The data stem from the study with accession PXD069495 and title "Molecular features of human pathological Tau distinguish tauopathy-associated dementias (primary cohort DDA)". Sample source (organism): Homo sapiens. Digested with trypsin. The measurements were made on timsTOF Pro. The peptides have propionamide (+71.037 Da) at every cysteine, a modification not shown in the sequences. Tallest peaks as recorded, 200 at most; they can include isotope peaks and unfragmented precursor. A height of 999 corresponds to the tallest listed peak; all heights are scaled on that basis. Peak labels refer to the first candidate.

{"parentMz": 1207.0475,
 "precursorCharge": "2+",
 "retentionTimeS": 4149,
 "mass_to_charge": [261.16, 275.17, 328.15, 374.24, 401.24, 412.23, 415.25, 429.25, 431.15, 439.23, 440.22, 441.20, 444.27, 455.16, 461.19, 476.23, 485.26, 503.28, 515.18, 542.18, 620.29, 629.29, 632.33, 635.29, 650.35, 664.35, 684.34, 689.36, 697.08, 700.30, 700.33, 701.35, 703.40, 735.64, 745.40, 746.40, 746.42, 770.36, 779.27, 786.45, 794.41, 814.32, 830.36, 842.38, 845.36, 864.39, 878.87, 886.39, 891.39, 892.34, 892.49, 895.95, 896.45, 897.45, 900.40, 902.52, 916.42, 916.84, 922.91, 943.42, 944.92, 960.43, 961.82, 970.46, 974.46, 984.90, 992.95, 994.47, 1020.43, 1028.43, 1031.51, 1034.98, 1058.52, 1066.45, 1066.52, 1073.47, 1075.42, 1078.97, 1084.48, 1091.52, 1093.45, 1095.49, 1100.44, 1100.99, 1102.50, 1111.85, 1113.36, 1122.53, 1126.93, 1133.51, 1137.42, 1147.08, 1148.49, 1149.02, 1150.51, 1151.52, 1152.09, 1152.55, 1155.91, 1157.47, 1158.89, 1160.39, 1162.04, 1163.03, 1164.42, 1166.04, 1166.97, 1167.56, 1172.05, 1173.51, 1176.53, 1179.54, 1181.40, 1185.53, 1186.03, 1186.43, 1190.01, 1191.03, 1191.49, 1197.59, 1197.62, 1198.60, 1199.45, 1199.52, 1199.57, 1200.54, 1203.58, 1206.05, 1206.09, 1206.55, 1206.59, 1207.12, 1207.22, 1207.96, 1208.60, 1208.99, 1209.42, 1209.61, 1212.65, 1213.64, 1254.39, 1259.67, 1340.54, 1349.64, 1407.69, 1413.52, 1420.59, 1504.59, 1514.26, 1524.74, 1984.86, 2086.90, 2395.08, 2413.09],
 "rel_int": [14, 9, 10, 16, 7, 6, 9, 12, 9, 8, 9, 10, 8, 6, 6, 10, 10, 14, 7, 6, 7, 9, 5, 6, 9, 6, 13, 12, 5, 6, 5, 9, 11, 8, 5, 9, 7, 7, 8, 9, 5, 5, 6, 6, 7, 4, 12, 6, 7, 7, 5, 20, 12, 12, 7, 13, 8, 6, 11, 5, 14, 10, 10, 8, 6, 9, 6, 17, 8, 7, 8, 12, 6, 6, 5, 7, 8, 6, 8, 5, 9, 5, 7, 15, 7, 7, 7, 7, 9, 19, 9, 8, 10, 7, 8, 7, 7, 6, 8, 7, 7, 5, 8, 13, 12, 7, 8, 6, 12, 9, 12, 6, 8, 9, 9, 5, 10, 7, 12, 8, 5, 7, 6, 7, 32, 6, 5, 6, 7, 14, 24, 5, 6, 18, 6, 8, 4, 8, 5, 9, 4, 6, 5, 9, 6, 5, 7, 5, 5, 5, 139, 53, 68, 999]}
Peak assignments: 261.16 (y2) | 374.24 (y3) | 503.28 (y4) | 632.33 (y5) | 745.40 (y6) | 892.49 (y7) | 1209.61 (y10) | 1984.86 (y16) | 992.95 (y16^2) | 1100.99 (y18^2) | 1150.51 (y19^2) | 700.33 (b6) | 943.42 (b8) | 1420.59 (b12) | 485.26 (y4-H2O) | 1091.52 (y9-NH3) | 1504.59 (b13-NH3) | 2413.09 (precursor)
Shortlist:
1. IVDTPCNEM(+15.99)NTDTFLEEINK [very likely]
Modifications: oxidation on M9
Chemical formula: C101H161N25O39S2
Monoisotopic mass: 2412.0825 Da
Error: -0.8 ppm
Matched intensity: 51%
Bond coverage: 13 of 19
Protein match: Probable aminopeptidase NPEPL1 (NPEPL1, Q8NDH3)
Residues: 184-203
Protein's organism: Homo sapiens
Measured neutral mass: 2412.080 Da
Residues whose order the peaks leave open: D3-T4, P5-C6, N7-E8, M9-N10, T11-D12, N19-K20